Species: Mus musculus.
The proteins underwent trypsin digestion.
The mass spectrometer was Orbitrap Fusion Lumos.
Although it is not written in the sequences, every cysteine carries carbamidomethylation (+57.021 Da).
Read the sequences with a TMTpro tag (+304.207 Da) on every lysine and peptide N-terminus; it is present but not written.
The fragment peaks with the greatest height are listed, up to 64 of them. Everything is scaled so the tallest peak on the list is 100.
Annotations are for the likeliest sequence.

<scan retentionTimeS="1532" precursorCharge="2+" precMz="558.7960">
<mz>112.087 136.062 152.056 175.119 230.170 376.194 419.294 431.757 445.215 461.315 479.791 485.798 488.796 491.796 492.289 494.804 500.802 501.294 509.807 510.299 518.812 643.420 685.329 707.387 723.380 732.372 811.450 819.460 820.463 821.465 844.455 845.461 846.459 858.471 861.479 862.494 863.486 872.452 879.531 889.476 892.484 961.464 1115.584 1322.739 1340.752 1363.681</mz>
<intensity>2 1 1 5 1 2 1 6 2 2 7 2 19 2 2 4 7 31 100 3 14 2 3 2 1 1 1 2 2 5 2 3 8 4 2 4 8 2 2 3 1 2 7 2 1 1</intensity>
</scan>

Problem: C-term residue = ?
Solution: Arginine, written R.

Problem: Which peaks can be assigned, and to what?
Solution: 175.119 y(1) | 376.194 y(4) | 461.315 b(1) | 445.215 y(5)-H3PO4 | 643.420 b(3)-H3PO4 | 723.380 b(3)-H2O | 509.807 parent-H3PO4²⁺ | 112.087 imm(R-NH3)

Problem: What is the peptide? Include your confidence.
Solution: RLS(+79.97)GGSR [very likely]

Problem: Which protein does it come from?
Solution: CRK SH3-binding GNRP (Rapgef1, Q3UHC1), residues 348 to 354.

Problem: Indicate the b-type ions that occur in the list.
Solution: b1.

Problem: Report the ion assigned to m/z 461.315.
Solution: For m/z 461.315, the assignment is b(1): the first residue (R), charge 1+.

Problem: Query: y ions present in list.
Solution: y1 and y4.